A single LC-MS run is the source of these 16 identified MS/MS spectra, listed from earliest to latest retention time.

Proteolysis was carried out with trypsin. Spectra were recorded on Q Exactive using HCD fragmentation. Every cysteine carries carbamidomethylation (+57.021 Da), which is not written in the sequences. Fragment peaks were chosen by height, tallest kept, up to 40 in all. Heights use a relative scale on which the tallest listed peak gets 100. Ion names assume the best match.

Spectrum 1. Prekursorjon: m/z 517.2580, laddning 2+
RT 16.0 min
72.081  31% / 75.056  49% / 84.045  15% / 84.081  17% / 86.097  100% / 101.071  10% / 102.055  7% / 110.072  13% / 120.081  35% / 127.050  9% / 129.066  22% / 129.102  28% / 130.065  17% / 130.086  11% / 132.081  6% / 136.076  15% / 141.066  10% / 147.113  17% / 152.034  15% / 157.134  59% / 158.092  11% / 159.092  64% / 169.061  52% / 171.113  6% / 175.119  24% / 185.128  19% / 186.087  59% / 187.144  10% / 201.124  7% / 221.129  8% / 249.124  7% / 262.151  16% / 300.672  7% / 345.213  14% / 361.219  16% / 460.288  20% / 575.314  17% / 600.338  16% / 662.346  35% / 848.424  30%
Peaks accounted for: 72.08: imm V; 84.05: imm Q-NH3; 101.07: imm Q; 158.09: a2; 159.09: imm W; 169.06: b2-NH3; 175.12: y1; 186.09: b2; 262.15: y2; 361.22: y3; 460.29: y4; 575.31: y5; 662.35: y6; 848.42: y7
Putative peptide: GQWSDVVSR
Assignment confidence: 0.99
Bond coverage: 7 of 8
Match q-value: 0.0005

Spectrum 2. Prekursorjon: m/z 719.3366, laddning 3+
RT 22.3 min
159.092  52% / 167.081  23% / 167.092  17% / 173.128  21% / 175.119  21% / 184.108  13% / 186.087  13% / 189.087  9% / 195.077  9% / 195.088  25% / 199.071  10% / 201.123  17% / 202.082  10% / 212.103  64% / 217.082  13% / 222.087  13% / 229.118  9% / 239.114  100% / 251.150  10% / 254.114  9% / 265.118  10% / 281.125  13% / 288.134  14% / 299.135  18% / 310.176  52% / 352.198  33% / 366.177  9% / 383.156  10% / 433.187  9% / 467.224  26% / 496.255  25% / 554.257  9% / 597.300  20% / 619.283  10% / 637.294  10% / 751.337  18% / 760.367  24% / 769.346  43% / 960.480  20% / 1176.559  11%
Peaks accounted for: 159.09: imm W; 173.13: int(SI-CO); 184.11: int(NP-CO); 189.09: int(ST); 199.07: int(SE-H2O); 201.12: int(SI); 202.08: int(NS); 212.10: int(NP); 217.08: int(SE); 229.12: int(LD); 239.11: b2; 251.15: int(HL); 265.12: int(YT); 281.13: int(PNS-H2O); 288.13: int(TW); 299.14: int(PNS); 310.18: y2; 352.20: b3; 366.18: int(HLD); 467.22: b4; 496.26: y3; 554.26: b5; 597.30: y4; 637.29: b6-H2O; 760.37: y5; 769.35: b7; 960.48: y7; 1176.56: y9
Putative peptide: THLDSTNPNSESIYTWYK
Assignment confidence: 0.99
Bond coverage: 11 of 17
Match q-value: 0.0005

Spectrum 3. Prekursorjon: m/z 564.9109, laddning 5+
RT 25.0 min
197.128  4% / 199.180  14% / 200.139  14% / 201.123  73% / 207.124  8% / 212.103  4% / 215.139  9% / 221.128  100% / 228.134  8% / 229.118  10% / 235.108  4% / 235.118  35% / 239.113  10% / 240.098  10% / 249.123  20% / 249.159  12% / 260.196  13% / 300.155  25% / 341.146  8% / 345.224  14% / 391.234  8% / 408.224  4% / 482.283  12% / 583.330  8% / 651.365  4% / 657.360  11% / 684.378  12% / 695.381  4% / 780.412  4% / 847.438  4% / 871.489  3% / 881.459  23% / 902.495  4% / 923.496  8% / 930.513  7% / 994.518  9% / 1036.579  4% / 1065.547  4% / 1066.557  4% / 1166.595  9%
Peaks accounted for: 300.16: b3; 345.22: y3; 482.28: y4; 583.33: y5; 684.38: y6; 780.41: b21+++; 847.44: y7; 994.52: y8; 1065.55: y9; 1066.56: y9 M+1; 1166.60: y10
Putative peptide: LADLIDRPNVLVTPHTAFYTTHAVR
Assignment confidence: 0.90
Bond coverage: 9 of 24
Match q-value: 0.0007

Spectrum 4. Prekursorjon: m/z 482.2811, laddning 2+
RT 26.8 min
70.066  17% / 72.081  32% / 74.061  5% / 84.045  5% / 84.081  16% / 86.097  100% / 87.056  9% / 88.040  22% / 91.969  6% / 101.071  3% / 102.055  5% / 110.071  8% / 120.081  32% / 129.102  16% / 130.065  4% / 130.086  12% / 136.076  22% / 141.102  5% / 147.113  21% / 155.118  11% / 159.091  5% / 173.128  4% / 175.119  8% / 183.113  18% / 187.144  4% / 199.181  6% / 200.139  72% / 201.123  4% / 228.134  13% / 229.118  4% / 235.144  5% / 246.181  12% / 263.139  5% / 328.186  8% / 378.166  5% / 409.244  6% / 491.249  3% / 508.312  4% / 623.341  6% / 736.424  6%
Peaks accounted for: 72.08: imm V; 84.08: imm K-NH3; 86.10: imm L/I; 87.06: a1; 88.04: imm D; 129.10: y1-H2O; 130.09: y1-NH3; 136.08: imm Y; 147.11: y1; 200.14: a2; 201.12: int(LD-CO); 228.13: b2; 229.12: int(LD); 235.14: int(VY-CO); 246.18: y2; 263.14: int(VY); 328.19: int(LDV); 378.17: int(DVY); 409.24: y3; 491.25: int(LDVY); 508.31: y4; 623.34: y5; 736.42: y6
Putative peptide: NLLDVYVK
Assignment confidence: 0.98
Bond coverage: 6 of 7
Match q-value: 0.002

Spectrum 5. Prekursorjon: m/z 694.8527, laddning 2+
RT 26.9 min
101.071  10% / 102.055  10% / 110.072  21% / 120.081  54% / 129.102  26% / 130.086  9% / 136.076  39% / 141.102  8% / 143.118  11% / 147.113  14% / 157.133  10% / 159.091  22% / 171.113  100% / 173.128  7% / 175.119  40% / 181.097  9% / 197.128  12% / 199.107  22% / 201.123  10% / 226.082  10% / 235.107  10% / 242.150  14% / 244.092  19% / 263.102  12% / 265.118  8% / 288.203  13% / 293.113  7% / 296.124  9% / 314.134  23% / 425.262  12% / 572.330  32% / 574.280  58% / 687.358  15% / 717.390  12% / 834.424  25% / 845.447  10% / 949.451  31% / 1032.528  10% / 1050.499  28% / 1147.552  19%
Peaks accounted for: 110.07: imm H; 120.08: imm F; 143.12: a2; 171.11: b2; 175.12: y1; 181.10: int(PT-H2O); 199.11: int(PT); 235.11: int(DF-CO); 242.15: b3; 263.10: int(DF); 288.20: y2; 296.12: int(PTD-H2O); 314.13: int(PTD); 425.26: y3; 572.33: y4; 574.28: y9++; 687.36: y5; 834.42: y6; 949.45: y7; 1050.50: y8; 1147.55: y9
Putative peptide: LGAPTDFDFHIR
Assignment confidence: 0.99
Bond coverage: 10 of 11
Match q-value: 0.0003

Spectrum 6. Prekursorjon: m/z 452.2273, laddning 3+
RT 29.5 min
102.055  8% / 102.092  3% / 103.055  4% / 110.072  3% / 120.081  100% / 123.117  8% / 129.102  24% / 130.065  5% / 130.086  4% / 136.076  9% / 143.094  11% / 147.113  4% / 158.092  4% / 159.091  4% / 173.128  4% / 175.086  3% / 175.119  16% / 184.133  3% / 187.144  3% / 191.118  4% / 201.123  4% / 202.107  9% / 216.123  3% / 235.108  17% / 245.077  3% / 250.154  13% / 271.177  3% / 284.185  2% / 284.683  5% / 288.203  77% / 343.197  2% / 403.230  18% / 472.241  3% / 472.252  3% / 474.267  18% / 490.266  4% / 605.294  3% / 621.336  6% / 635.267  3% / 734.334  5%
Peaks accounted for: 102.06: imm E; 120.08: imm F; 158.09: y1-NH3; 175.12: y1; 235.11: a2; 245.08: int(DE); 271.18: y2-NH3; 288.20: y2; 343.20: int(KVD); 403.23: y3; 472.24: int(KVDE); 472.25: b4-H2O; 474.27: y4; 490.27: b4; 605.29: b5; 621.34: y5; 734.33: b6
Putative peptide: DFKVDEFADIR
Assignment confidence: 0.99
Bond coverage: 7 of 10
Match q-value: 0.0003

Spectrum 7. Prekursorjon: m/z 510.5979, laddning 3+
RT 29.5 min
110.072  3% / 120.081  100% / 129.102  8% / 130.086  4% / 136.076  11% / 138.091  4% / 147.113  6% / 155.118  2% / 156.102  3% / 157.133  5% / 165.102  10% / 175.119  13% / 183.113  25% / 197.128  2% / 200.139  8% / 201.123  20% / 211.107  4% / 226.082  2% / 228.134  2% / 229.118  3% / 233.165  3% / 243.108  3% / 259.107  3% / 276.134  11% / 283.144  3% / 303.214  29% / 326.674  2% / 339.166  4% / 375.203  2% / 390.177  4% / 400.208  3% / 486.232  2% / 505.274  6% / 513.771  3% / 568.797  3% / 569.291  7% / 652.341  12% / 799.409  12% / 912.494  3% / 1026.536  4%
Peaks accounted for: 120.08: imm F; 175.12: y1; 200.14: int(NL-CO); 201.12: a2; 211.11: b2-H2O; 228.13: int(NL); 229.12: b2; 243.11: int(QN); 276.13: int(FQ); 303.21: y2; 326.67: y5++; 375.20: int(VFQ); 390.18: int(FQN); 400.21: y6++; 486.23: b4-H2O; 505.27: y4; 513.77: y8++; 568.80: y9-H2O++; 569.29: y9-NH3++; 652.34: y5; 799.41: y6; 912.49: y7; 1026.54: y8
Putative peptide: EVFQNLFFSDKR
Assignment confidence: 0.99
Bond coverage: 8 of 11
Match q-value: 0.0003

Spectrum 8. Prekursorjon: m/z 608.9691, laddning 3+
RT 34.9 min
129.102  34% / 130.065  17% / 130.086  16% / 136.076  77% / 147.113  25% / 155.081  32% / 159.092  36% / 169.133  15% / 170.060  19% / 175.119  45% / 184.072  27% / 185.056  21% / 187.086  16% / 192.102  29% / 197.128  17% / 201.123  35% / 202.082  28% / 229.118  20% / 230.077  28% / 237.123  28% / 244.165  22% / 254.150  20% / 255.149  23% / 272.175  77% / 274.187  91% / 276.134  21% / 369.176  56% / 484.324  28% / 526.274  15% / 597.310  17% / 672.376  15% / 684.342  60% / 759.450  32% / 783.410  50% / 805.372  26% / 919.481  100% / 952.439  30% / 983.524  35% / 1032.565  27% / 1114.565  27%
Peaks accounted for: 175.12: y1; 202.08: a2; 230.08: b2; 254.15: int(PGV); 274.19: y2; 369.18: int(DPGV); 526.27: y4; 597.31: y5; 684.34: y6; 783.41: y7; 983.52: y9; 1114.57: y10
Putative peptide: NDPGVDIMSIVSAHDVR
Assignment confidence: 0.99
Bond coverage: 9 of 16
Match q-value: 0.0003

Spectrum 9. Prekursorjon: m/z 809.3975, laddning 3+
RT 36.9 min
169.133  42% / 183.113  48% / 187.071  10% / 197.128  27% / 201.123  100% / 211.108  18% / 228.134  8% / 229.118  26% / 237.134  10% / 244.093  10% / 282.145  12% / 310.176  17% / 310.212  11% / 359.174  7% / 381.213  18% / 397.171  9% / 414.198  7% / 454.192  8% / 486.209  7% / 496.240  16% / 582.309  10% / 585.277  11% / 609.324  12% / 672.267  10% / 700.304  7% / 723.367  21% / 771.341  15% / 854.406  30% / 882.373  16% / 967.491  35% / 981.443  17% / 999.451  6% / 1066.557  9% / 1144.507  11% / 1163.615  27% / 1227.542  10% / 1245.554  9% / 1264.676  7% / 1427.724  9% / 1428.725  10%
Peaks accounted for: 169.13: int(PV-CO); 187.07: int(AD); 197.13: int(PV); 201.12: a2; 211.11: b2-H2O; 228.13: int(NL); 229.12: b2; 237.13: int(HV); 244.09: int(ADG); 282.15: b3-H2O; 310.18: y2; 310.21: int(PVL); 359.17: int(LMN); 381.21: y3; 397.17: b4-H2O; 414.20: int(NLDA); 454.19: b5-H2O; 486.21: int(GYQH); 496.24: y4; 582.31: y10++; 609.32: y5; 723.37: y6; 854.41: y7; 882.37: b8-H2O; 967.49: y8; 981.44: b9-H2O; 999.45: b9; 1066.56: y9; 1144.51: b10-H2O; 1163.62: y10; 1245.55: b11-H2O; 1427.72: y12; 1428.73: y12 M+1
Putative peptide: EVADGYQHVYTPVLMNLDAYK
Assignment confidence: 0.99
Bond coverage: 11 of 20
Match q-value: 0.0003

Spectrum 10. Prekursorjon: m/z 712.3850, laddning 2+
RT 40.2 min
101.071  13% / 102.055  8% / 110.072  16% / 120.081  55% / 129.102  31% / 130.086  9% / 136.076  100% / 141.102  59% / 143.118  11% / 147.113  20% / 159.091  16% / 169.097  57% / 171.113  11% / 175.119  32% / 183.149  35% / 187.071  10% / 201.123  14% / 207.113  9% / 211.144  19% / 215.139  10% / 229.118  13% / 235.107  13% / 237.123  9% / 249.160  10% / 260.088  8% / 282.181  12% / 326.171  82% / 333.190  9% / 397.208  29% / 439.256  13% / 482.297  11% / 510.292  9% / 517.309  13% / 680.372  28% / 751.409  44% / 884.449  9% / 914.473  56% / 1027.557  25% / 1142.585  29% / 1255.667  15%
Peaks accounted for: 136.08: imm Y; 141.10: a2; 169.10: b2; 175.12: y1; 183.15: int(PL-CO); 201.12: int(LD-CO); 207.11: int(YA-CO); 211.14: int(PL); 229.12: int(LD); 235.11: int(YA); 282.18: b3; 326.17: int(PLD); 333.19: y3; 397.21: b4; 439.26: int(PLDL); 482.30: a5; 510.29: b5; 517.31: y5; 680.37: y6; 751.41: y7; 914.47: y8; 1027.56: y9; 1142.59: y10; 1255.67: y11
Putative peptide: APLDLYAYALASR
Assignment confidence: 0.99
Bond coverage: 9 of 12
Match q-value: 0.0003

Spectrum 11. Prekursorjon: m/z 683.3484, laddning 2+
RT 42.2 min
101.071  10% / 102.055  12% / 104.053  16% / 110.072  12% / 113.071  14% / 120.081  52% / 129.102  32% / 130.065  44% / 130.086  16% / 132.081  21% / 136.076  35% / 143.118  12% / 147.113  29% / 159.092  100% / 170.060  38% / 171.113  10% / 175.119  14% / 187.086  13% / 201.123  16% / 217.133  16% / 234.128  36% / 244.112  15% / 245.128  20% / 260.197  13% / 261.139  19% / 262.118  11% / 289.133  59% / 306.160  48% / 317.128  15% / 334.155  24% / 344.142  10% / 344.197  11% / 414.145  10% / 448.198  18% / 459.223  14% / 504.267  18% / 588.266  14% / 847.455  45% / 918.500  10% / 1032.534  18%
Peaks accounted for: 102.06: imm E; 120.08: imm F; 129.10: y1-H2O; 130.09: y1-NH3; 147.11: y1; 159.09: imm W; 217.13: int(PF-CO); 245.13: int(PF); 260.20: y2; 262.12: int(FN); 306.16: a2; 334.16: b2; 344.14: int(VDE); 344.20: int(PFV); 448.20: b3; 459.22: int(PFVD); 504.27: y4; 588.27: int(PFVDE); 847.46: y7; 918.50: y8; 1032.53: y9
Putative peptide: WFNAPFVDELK
Assignment confidence: 0.99
Bond coverage: 6 of 10
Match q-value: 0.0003

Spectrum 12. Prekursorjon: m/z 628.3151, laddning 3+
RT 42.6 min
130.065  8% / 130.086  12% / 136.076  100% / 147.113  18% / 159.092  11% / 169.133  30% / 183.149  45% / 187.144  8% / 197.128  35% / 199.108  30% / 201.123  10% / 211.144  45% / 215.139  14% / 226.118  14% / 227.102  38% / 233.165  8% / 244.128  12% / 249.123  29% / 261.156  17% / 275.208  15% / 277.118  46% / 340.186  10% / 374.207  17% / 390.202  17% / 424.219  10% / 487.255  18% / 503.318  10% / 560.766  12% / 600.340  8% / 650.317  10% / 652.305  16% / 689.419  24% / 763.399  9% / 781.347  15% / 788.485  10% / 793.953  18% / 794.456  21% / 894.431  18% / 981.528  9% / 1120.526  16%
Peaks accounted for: 130.09: y1-NH3; 136.08: imm Y; 147.11: y1; 183.15: int(LP-CO); 199.11: int(PE-CO); 211.14: int(LP); 227.10: int(PE); 244.13: y2-NH3; 249.12: a2; 261.16: y2; 277.12: b2; 340.19: int(ELP); 374.21: int(PIY); 390.20: b3; 424.22: y3; 487.26: b4; 560.77: y9++; 600.34: b5; 652.31: y5; 763.40: b6; 781.35: y6; 894.43: y7; 1120.53: y9
Putative peptide: FELPIYPELENNYNK
Assignment confidence: 0.99
Bond coverage: 11 of 14
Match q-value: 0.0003

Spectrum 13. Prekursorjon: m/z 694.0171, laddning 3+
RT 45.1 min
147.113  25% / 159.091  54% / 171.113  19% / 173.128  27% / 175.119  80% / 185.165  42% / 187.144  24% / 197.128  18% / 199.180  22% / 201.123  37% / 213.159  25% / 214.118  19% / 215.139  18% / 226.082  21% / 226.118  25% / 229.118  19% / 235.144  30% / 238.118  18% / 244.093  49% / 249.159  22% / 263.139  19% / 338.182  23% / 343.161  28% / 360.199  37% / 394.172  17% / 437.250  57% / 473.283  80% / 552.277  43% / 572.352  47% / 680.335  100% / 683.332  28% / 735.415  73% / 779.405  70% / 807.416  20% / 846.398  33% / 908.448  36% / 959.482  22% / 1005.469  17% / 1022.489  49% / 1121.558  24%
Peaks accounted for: 171.11: int(AV); 175.12: y1; 185.17: int(IV-CO); 201.12: int(EV-CO); 213.16: int(IV); 214.12: int(VN); 226.08: int(NE-H2O); 229.12: int(EV); 235.14: int(VY-CO); 238.12: b3-H2O; 244.09: int(NE); 263.14: int(VY); 338.18: y2; 343.16: int(VNE); 437.25: y3; 552.28: y4; 680.34: y5; 683.33: b7; 779.41: y6; 846.40: b8; 908.45: y7; 959.48: b9; 1005.47: y8-NH3; 1022.49: y8; 1121.56: y9
Putative peptide: GPTAVQEYIVNEVQDVYR
Assignment confidence: 0.99
Bond coverage: 11 of 17
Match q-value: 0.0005

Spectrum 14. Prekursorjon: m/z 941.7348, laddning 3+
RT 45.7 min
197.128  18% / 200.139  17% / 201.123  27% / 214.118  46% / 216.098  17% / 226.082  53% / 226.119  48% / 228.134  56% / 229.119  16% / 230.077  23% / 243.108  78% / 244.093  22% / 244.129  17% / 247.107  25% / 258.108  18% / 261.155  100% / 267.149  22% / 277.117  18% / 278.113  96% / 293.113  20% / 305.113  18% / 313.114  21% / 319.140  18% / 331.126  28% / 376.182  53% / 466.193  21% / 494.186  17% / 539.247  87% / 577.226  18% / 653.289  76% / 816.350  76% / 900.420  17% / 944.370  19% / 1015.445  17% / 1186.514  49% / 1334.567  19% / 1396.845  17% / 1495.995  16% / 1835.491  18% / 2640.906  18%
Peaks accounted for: 201.12: int(VE-CO); 214.12: int(NV); 216.10: int(ASG); 229.12: int(VE); 230.08: int(DN); 243.11: int(GNA); 244.13: y2-NH3; 261.16: y2; 278.11: int(YN); 293.11: int(YE); 313.11: b4-H2O; 319.14: int(FGN); 331.13: b4; 376.18: y3; 466.19: a5; 494.19: b5; 539.25: y4; 653.29: y5; 816.35: y6; 944.37: b9; 1015.45: y8; 1186.51: y10
Putative peptide: DASGYESAYNVEGFFGNAQYNYDNK
Assignment confidence: 0.90
Bond coverage: 10 of 24
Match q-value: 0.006

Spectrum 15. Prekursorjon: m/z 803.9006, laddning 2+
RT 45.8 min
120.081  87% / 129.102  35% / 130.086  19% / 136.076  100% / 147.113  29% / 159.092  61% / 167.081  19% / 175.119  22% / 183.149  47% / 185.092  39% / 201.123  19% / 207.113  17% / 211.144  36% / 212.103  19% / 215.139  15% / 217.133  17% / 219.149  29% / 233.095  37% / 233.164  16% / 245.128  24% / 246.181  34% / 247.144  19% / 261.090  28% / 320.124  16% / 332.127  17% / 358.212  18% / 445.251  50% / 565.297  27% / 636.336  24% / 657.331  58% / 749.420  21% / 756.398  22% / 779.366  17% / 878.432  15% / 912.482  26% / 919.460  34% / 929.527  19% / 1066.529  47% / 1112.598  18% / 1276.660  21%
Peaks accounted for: 120.08: imm F; 129.10: y1-H2O; 130.09: y1-NH3; 136.08: imm Y; 147.11: y1; 233.10: a2; 246.18: y2; 261.09: b2; 320.12: int(GFD); 332.13: b3; 565.30: y5; 636.34: y6; 749.42: y7; 912.48: y8; 1112.60: y10
Putative peptide: EMAYSLYLAGFDVK
Assignment confidence: 0.98
Bond coverage: 9 of 13
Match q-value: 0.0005

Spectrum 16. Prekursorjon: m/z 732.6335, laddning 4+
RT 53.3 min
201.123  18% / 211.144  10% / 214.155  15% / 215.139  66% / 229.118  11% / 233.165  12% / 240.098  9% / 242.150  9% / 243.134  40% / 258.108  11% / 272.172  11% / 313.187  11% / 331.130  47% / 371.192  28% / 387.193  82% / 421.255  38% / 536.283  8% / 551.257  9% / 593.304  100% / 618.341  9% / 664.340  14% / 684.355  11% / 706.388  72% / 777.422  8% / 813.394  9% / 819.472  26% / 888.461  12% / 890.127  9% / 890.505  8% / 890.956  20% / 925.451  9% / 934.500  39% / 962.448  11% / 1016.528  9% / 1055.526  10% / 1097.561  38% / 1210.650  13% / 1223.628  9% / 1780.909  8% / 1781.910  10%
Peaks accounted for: 201.12: int(LD-CO); 211.14: int(IP); 214.16: int(QI-CO); 215.14: a2; 229.12: int(LD); 240.10: int(EQ-H2O); 242.15: int(QI); 243.13: b2; 258.11: int(EQ); 313.19: int(QIA); 371.19: b3; 421.26: y3; 536.28: y4; 593.30: y5; 684.36: int(PSKEEL); 706.39: y6; 819.47: y7; 890.96: y15++; 934.50: y8; 1097.56: y9; 1210.65: y10; 1780.91: y15; 1781.91: y15 M+1
Putative peptide: IEQIANLDHIPSKEELYDILGDFVR
Assignment confidence: 0.90
Bond coverage: 11 of 24
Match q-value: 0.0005